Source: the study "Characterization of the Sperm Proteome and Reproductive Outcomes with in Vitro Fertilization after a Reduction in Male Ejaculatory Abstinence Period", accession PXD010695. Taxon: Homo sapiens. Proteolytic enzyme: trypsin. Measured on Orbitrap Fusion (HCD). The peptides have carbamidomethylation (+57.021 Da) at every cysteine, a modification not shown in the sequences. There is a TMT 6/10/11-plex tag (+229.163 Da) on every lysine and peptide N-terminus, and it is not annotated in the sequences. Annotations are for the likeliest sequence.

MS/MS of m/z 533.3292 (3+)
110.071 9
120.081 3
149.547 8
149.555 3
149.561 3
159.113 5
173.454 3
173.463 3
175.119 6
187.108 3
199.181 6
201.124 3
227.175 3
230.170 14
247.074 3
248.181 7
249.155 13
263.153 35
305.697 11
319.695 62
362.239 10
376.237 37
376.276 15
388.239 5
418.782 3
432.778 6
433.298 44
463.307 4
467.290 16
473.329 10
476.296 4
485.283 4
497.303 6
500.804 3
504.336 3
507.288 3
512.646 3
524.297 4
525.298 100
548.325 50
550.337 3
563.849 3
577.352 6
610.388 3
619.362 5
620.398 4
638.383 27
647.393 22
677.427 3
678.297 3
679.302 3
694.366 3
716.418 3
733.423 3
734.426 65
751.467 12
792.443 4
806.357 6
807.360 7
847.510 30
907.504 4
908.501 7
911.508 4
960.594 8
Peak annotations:
b3	525.30
y5	734.43
b4++	319.70
y3	548.33
y2	433.30
b5++	376.24
b3++	263.15
y6	847.51
b4	638.38
y4	647.39
b7-H2O++	467.29
y1	376.28
cleaved tag	230.17
b5	751.47
Imm-H	110.07
y7	960.59
b6++	432.78
a3	497.30
IL-CO internal	199.18
SV-CO internal	159.11
b2	388.24
b7++	476.30
y5-H2O	716.42
IL internal	227.18
b3-H2O	507.29
a4	610.39
IS internal	201.12
SV internal	187.11
Top hit: ASHILISVDGK
Reliability: 0.99
Mods: only the fixed ones
Theoretical neutral mass: 1596.9605 Da
Precursor mass error: +3.3 ppm
Matched intensity: 77%
Backbone bonds with an ion: 9 of 10
Protein: STE20-related kinase adapter protein alpha (STRADA, Q7RTN6)
Precursor neutral mass: 1596.966 Da